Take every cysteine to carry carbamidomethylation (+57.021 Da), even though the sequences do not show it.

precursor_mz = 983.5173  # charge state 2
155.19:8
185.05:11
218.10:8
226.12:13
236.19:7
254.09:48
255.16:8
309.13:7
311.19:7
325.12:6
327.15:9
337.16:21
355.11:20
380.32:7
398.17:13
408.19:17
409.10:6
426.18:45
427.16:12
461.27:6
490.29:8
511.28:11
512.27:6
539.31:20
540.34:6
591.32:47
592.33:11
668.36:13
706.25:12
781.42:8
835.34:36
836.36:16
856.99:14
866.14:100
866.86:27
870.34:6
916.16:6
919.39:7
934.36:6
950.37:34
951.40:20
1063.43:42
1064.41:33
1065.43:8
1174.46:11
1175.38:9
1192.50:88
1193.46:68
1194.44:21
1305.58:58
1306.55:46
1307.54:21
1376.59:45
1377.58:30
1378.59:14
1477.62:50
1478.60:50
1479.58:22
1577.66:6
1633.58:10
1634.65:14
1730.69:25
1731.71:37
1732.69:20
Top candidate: K(+8.01)VPGVTAIELDEDTGTFR(+10.01) (confidence 0.99)
PTMs: a heavy SILAC label on K1 and a heavy SILAC label on R18; Molecular formula: C73[13C]12H138N16[15N]6O30; Precursor mass error: +1.4 ppm; Bond coverage: 14 of 17; Organism: Homo sapiens
Fragment ions: 866.14 is y16++, 1192.50 is y10, 1193.46 is y10 13C, 1305.58 is y11, 1477.62 is y13, 1478.60 is y13 13C, 591.32 is y5, 1306.55 is y11 13C, 1376.59 is y12, 1063.43 is y9, 835.34 is y7, 950.37 is y8, 1064.41 is y9 13C, 1377.58 is y12 13C, 1730.69 is y16, 951.40 is y8 13C, 836.36 is y7 13C, 856.99 is y16-H2O++, 1634.65 is b16, 706.25 is y6, 1174.46 is y10-H2O, 185.05 is y1, 592.33 is y5 13C, 1633.58 is y15, 1175.38 is y10-H2O 13C, 218.10 is b2-H2O, 490.29 is y4, 236.19 is b2, 461.27 is a5

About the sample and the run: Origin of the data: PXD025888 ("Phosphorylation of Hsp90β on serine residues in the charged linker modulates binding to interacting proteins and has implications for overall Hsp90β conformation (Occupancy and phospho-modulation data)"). Sampled organism(s): Homo sapiens. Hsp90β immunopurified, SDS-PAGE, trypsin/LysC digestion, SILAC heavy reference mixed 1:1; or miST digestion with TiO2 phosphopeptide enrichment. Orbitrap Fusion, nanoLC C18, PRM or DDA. What were the spectra measured on? Orbitrap Fusion. MS2 resolution: low (0.5 m/z tolerance).